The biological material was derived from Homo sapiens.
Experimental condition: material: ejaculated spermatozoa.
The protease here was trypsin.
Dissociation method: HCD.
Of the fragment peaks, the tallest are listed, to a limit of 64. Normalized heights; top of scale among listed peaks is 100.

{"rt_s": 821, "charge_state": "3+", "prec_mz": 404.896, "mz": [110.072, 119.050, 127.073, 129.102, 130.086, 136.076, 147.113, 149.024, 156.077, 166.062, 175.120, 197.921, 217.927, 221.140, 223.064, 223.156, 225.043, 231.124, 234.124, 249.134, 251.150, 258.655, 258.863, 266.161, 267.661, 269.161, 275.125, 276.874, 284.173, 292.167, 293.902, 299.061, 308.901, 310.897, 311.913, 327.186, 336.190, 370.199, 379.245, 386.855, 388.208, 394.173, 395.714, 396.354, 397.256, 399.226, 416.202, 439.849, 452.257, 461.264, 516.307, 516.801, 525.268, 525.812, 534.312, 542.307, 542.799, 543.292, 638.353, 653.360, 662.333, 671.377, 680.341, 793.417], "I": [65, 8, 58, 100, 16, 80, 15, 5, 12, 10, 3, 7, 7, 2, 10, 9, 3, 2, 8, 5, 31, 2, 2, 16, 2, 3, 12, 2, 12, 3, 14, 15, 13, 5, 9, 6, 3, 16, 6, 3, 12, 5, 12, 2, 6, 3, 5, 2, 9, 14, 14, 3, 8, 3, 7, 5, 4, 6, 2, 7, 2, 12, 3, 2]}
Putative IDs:
1) YKLHHHLHK (prob. 99%)
Modifications: none | Elemental formula: C57H85N19O11 | Theoretical neutral mass: 1211.6676 Da | Cleavages seen: 6 of 8 | Species: Homo sapiens | Observed mass: 1211.666 Da | Residues whose order the peaks leave open: Y1-K2, L3-H4
Ions assigned: {"imm(H)": 110.072, "y1-H2O+": 129.102, "y1-NH3+": 130.086, "imm(Y)": 136.076, "y1+": 147.113, "y2-H2O+": 266.161, "y4++": 267.661, "y2+": 284.173, "b2+": 292.167, "y5++": 336.190, "y3-H2O+": 379.245, "int. LHH": 388.208, "y3+": 397.256, "parent-NH3+++": 399.226, "y7++": 461.264, "y4-H2O+": 516.307, "y8-NH3++": 516.801, "b8-NH3++": 525.268, "y4+": 534.312, "b4+": 542.307, "b5-NH3+": 662.333, "y5+": 671.377}